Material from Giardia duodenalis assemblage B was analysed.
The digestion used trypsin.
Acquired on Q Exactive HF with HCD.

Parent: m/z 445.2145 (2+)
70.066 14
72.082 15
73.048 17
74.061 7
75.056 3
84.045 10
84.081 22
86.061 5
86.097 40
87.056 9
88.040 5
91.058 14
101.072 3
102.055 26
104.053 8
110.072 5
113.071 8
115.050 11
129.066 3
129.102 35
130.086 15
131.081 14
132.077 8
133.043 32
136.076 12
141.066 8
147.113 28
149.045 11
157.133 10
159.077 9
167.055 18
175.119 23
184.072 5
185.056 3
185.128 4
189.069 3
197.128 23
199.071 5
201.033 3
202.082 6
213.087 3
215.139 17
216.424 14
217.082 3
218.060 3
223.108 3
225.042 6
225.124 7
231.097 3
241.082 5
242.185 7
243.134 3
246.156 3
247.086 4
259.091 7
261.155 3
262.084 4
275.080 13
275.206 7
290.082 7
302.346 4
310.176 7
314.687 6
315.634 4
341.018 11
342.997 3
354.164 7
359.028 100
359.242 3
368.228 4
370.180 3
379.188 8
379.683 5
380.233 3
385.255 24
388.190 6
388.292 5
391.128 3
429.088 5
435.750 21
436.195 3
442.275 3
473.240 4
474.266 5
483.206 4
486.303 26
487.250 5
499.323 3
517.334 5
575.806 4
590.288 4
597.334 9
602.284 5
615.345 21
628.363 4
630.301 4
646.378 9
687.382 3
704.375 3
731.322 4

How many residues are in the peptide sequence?
Number of residues: 8.

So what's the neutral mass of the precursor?
888.414 Da, i.e. (m/z − 1.00728) × 2.

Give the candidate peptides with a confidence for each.
GGC[Carbamidomethyl]ETPLR
Probability correct: 99%
Also possible: none

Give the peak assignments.
175.12 → y1
385.26 → y3
486.30 → y4
615.35 → y5
388.19 → y6 2+
115.05 → b2
275.08 → b3
368.23 → y3-NH3
597.33 → y5-H2O
379.19 → y6-H2O 2+
87.06 → a2
247.09 → a3
391.13 → C[Carbamidomethyl]ET internal
70.07 → imm. P
74.06 → imm. T
84.05 → imm. E-H2O
86.10 → imm. L/I
102.06 → imm. E
133.04 → imm. C(cam)

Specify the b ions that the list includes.
b2 and b3.

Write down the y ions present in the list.
y1, y3, y4, y5 and y6.

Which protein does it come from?
Ornithine cyclodeaminase (QR46_3764, A0A132NQ64), residues 36 to 43.